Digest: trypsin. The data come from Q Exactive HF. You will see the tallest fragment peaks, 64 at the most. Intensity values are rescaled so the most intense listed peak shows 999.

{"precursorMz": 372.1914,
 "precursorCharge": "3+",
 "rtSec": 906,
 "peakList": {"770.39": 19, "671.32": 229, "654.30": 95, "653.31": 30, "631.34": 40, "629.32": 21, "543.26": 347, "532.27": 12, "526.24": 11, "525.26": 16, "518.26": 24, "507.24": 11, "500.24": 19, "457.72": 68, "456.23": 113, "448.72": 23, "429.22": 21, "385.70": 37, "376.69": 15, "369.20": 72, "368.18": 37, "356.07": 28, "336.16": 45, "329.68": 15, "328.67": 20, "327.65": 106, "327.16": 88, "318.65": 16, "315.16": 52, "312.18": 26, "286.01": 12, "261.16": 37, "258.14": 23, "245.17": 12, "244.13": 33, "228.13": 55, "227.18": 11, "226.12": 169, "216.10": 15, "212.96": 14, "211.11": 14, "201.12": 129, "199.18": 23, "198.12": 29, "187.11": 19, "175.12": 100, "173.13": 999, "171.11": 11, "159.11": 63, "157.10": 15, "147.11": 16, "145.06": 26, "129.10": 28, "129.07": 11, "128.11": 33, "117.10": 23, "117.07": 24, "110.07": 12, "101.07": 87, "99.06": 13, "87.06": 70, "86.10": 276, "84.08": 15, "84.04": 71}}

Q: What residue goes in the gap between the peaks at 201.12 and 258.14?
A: Here the gap is 57.02, a match for glycine (G) with its residue mass of 57.02.

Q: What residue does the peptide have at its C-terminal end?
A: The residue is arginine (R).

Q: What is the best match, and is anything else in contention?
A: SLGSVQSSGHR (99%)

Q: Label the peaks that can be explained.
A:
173.13  a2+
543.26  y5+
86.10  imm L/I
671.32  y6+
226.12  internal-GSV-H2O
201.12  b2+
456.23  y4+
327.65  y6-NH3++
175.12  y1+
654.30  y6-NH3+
327.16  y6-H2O++
101.07  imm Q
369.20  y3+
84.04  imm Q-NH3
457.72  y9++
159.11  internal-SV-CO
228.13  internal-VQ
315.16  internal-SVQ
336.16  y6++
385.70  y7++
244.13  internal-GSV
653.31  y6-H2O+
312.18  y2+
145.06  internal-GS
117.07  internal-GS-CO
258.14  b3+
448.72  y9-H2O++
429.22  y8++
187.11  internal-SV
770.39  y7+
525.26  y5-H2O+
376.69  y7-H2O++
216.10  internal-QS
110.07  imm H
171.11  internal-LG
526.24  y5-NH3+

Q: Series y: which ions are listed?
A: y1, y2, y3, y4, y5, y6, y7, y8 and y9.

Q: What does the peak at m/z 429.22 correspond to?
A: The peak at m/z 429.22 is assigned to y8++, which represents the last 8 residues (SVQSSGHR), charge 2+.